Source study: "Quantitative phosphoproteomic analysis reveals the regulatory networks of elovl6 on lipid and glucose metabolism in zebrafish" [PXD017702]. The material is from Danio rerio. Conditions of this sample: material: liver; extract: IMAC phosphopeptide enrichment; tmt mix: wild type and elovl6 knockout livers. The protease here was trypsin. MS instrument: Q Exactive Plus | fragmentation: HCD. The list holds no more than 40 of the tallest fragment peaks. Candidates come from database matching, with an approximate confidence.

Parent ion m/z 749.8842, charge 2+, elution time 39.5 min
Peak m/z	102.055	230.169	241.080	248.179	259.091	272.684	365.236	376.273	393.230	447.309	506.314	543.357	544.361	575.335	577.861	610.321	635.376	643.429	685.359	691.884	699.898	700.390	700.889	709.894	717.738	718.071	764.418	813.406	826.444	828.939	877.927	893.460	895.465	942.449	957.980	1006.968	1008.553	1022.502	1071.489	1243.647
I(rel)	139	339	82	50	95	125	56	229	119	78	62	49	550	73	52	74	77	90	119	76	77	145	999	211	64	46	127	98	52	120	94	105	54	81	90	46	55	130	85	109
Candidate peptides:
1. [TMT6plex]-YLS[Phospho]FSSEK[TMT6plex] - 95%
Mods: a TMT 6/10/11-plex tag on the N-terminus, phosphorylation on S3 and a TMT 6/10/11-plex tag on K8
Molecular formula: C60[13C]8H106N11[15N]2O22P
Precursor mass error: +1.1 ppm
Explained intensity: 41%
Bonds covered: 4 of 7
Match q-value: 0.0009
Taxon: Danio rerio
Ion assignments: 102.055 = imm E, 230.169 = cleaved tag, 365.236 = a1, 376.273 = y1, 393.230 = b1, 506.314 = b2, 575.335 = b3-H3PO4, 700.889 = prec-H3PO4++, 826.444 = y5, 895.465 = y6-H3PO4, 1008.553 = y7-H3PO4